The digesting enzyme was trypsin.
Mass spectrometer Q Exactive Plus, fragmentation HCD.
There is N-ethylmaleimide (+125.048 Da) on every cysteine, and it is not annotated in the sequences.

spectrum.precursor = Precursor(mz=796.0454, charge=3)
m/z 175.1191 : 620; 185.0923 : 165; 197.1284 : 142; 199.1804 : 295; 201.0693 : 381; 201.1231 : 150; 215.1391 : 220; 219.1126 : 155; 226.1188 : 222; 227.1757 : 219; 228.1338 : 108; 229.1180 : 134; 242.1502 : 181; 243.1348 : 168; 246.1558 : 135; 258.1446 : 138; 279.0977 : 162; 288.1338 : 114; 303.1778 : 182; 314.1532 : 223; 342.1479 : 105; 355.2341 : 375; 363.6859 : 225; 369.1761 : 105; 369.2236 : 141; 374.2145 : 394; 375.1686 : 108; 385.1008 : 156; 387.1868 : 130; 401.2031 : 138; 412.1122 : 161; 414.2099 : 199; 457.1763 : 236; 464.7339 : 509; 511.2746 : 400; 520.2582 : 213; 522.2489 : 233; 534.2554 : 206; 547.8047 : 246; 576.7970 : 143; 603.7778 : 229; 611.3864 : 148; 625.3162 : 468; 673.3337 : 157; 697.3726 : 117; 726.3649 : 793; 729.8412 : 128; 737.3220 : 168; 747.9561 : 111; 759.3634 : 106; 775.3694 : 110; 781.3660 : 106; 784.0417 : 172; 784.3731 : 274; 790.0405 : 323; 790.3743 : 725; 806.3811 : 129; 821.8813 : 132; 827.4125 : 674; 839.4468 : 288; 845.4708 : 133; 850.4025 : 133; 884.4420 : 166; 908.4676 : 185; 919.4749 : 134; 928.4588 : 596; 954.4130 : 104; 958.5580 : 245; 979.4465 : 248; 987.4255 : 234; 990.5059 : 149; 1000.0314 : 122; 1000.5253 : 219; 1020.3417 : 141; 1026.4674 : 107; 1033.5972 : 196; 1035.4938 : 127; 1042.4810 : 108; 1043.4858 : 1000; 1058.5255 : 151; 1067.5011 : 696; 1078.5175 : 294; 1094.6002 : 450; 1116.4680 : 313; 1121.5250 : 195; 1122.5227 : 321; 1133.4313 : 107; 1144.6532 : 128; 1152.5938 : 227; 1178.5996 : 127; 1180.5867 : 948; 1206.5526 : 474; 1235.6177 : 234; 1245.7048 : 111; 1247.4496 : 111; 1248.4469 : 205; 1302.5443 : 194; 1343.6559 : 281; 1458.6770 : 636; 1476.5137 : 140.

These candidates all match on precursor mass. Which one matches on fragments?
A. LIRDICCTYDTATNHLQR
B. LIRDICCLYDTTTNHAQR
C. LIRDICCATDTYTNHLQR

Answer B: LIRDICCLYDTTTNHAQR. b and y ions with a match: 8 for A, 25 for B and 8 for C.

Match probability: 0.99
Peaks accounted for: 175.1191 (y1); 199.1804 (a2); 201.1231 (internal DI-CO); 227.1757 (b2); 229.1180 (internal DI); 279.0977 (internal YD); 303.1778 (y2); 314.1532 (internal IC-CO); 342.1479 (internal IC); 363.6859 (y6++); 374.2145 (y3); 414.2099 (y7++); 457.1763 (internal DIC); 464.7339 (y8++); 511.2746 (y4); 522.2489 (y9++); 534.2554 (b7++); 603.7778 (y10++); 611.3864 (b5); 625.3162 (y5); 726.3649 (y6); 729.8412 (b10++); 790.0405 (precursor-H2O+++); 790.3743 (precursor-NH3+++); 821.8813 (b12-H2O++); 827.4125 (y7); 839.4468 (b6); 928.4588 (y8); 1026.4674 (y9-NH3); 1042.4810 (b16++); 1043.4858 (y9); 1067.5011 (b7); 1152.5938 (a8); 1180.5867 (b8); 1206.5526 (y10); 1343.6559 (b9); 1458.6770 (b10)
Probably mixed in: FAETSVITNQLLEK (2+, m/z 796.93): 219.1126 (b2); 845.4708 (y7); 958.5580 (y8); 1144.6532 (y10); 1245.7048 (y11)